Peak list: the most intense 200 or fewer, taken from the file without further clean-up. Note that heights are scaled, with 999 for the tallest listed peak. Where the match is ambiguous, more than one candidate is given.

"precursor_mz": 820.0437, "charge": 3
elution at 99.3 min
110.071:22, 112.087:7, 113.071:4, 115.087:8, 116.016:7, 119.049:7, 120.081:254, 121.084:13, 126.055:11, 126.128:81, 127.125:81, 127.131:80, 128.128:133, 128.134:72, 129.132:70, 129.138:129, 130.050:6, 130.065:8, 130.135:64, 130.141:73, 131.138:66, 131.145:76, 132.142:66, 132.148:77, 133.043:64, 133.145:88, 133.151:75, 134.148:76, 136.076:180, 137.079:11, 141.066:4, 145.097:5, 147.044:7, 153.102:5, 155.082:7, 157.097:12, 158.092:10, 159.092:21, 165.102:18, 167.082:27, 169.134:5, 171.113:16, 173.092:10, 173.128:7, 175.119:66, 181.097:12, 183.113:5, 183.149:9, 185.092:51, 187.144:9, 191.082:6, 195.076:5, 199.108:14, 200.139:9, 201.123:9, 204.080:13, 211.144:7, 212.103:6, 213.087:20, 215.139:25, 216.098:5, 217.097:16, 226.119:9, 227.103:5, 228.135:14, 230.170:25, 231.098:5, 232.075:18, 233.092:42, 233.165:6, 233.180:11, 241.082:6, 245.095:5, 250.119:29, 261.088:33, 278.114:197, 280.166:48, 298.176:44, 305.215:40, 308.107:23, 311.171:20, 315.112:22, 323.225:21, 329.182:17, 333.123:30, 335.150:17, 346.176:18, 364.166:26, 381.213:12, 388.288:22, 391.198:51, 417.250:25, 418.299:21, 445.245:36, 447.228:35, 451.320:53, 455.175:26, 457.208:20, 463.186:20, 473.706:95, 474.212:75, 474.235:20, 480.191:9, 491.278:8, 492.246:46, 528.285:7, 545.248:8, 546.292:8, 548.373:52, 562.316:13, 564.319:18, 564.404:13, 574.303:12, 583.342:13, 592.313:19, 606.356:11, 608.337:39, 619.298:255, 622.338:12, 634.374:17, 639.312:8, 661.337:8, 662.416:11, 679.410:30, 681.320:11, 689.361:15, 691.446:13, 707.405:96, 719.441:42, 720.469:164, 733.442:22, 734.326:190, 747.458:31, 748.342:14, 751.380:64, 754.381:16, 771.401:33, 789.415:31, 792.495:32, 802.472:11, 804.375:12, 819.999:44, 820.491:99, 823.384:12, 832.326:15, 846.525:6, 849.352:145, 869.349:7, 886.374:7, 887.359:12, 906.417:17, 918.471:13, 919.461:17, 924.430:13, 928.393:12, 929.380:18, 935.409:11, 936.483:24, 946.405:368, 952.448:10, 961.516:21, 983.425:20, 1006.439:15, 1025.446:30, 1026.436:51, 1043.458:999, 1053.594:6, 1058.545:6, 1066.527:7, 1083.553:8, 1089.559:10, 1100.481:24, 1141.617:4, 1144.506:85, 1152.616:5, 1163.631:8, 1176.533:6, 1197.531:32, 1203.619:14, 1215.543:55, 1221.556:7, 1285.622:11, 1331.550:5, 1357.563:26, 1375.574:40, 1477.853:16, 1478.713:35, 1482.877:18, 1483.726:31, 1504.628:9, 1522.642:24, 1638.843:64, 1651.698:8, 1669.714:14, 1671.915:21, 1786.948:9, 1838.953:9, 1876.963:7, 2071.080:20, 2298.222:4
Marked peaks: 112.087 [R-NH3 immonium]; 120.081 [F immonium]; 121.084 [F immonium M+1]; 126.128 [reporter]; 127.125 [reporter]; 127.131 [reporter]; 128.128 [reporter]; 128.134 [reporter]; 129.132 [reporter]; 129.138 [reporter]; 130.135 [reporter]; 130.141 [reporter]; 131.138 [reporter]; 131.145 [reporter]; 132.142 [reporter]; 132.148 [reporter]; 133.043 [C(cam) immonium]; 133.145 [reporter]; 133.151 [reporter]; 134.148 [reporter]; 136.076 [Y immonium]; 137.079 [Y immonium M+1]; 145.097 [int. AT-CO]; 155.082 [int. AT-H2O]; 157.097 [int. PS-CO]; 158.092 [y1-NH3]; 167.082 [int. PS-H2O]; 171.113 [int. TP-CO]; 173.092 [int. AT]; 173.128 [int. SI-CO]; 175.119 [y1]; 181.097 [int. TP-H2O]; 183.113 [int. SI-H2O]; 185.092 [int. PS]; 187.144 [int. LT-CO]; 199.108 [int. TP]; 200.139 [int. NL-CO]; 201.123 [int. SI]; 204.080 [int. C[Carbamidomethyl]A-CO]; 213.087 [int. PD]; 215.139 [int. LT]; 228.135 [int. NL]; 232.075 [int. C[Carbamidomethyl]A]; 250.119 [a2]; 261.088 [b2-NH3]; 278.114 [b2]; 280.166 [int. PSI-H2O]; 298.176 [int. PSI]; 308.107 [int. FC[Carbamidomethyl]]; 311.171 [int. NLT-H2O]; 315.112 [int. C[Carbamidomethyl]AT-H2O]; 329.182 [int. NLT]; 333.123 [int. C[Carbamidomethyl]AT]; 335.150 [y2]; 391.198 [b3]; 445.245 [int. PSIF]; 455.175 [int. FFC[Carbamidomethyl]]; 473.706 [y8 2+]; 474.212 [y8 2+ M+1]; 474.235 [b4-H2O]; 480.191 [int. FC[Carbamidomethyl]AT]; 492.246 [b4]; 545.248 [y4-NH3]; 592.313 [int. PSIFF]; 619.298 [y5]; 734.326 [y6]; 771.401 [b7-H2O]; 789.415 [b7]; 832.326 [y7-NH3]; 849.352 [y7]; 918.471 [b8-H2O]; 919.461 [b8-NH3]; 928.393 [y8-H2O]; 929.380 [y8-NH3]; 935.409 [y16 2+]; 936.483 [b8]; 946.405 [y8]; 1025.446 [y9-H2O]; 1026.436 [y9-NH3]; 1043.458 [y9]; 1066.527 [b9-NH3]; 1083.553 [b9]; 1144.506 [y10]; 1197.531 [y11-H2O]; 1215.543 [y11]; 1357.563 [y12-H2O]; 1375.574 [y12]; 1504.628 [y13-H2O]; 1522.642 [y13]; 1651.698 [y14-H2O]; 1669.714 [y14]
Possible peptides:
1. YNLTPSIFFC[Carbamidomethyl]ATPPDDGNLC[Carbamidomethyl]R (confidence 0.99)
Mods: carbamidomethylation on C10 and carbamidomethylation on C20
Theoretical neutral mass: 2457.1093 Da
Precursor error: -0.0 ppm
Intensity explained: 73%
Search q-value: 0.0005
Taxon: Rattus norvegicus
Measured neutral mass: 2457.109 Da
Stretches of unproven order: Y1-N2, S6-I7, G17-L19

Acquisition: Biological source: Rattus norvegicus. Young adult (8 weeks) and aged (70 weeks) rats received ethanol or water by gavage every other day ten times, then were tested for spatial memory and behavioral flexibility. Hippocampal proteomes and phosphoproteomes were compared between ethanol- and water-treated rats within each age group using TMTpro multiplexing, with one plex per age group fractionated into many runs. Sample conditions: material: hippocampus; time: young adult (8 weeks old at start); tmt mix: ethanol gavage and water gavage rats; fraction: 2. The proteins were cleaved with trypsin. Which instrument? Q Exactive HF.